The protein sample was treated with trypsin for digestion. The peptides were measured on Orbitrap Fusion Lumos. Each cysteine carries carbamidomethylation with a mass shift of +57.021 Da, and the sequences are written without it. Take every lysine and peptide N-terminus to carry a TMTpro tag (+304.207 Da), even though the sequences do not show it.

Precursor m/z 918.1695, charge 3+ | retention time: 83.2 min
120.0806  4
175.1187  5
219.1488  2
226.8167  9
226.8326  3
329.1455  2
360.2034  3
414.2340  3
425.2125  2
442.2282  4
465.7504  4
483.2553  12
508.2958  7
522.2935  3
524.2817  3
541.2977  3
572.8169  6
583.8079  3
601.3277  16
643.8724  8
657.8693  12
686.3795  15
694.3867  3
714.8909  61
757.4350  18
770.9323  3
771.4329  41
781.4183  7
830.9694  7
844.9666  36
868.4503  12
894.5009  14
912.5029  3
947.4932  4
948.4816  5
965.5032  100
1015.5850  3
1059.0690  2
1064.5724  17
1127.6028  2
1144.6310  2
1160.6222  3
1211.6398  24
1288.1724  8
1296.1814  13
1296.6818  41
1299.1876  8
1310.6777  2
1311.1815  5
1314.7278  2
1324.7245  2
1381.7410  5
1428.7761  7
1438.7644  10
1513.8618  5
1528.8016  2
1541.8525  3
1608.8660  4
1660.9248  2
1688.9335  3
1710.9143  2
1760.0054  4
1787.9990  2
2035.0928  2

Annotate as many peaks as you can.
965.50 -> y9; 714.89 -> b11^2; 771.43 -> b12^2; 844.97 -> b13^2; 1211.64 -> y11; 1064.57 -> y10; 601.33 -> b8^2; 686.38 -> b10^2; 894.50 -> b14^2; 657.87 -> b9^2; 868.45 -> y8; 483.26 -> y9^2; 1438.76 -> y14; 1428.78 -> b11; 781.42 -> y7; 572.82 -> b7^2; 1381.74 -> y13; 1513.86 -> a12; 175.12 -> y1; 948.48 -> y9-NH3; 120.08 -> F immonium; 465.75 -> b5^2; 1760.01 -> a14; 442.23 -> int. PSSGI; 1608.87 -> y16; 947.49 -> y9-H2O; 1541.85 -> b12; 694.39 -> y6; 541.30 -> int. PSSGIV; 524.28 -> y4; 522.29 -> b6^2; 1688.93 -> b13; 360.20 -> b3^2; 425.21 -> y3; 1314.73 -> b9; 1324.72 -> y12; 1660.92 -> a13; 1144.63 -> b7; 1788.00 -> b14; 1127.60 -> b7-NH3; 329.15 -> int. PSSG

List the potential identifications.
EREPNITGLGGIFVPSSGIVSYR - 0.99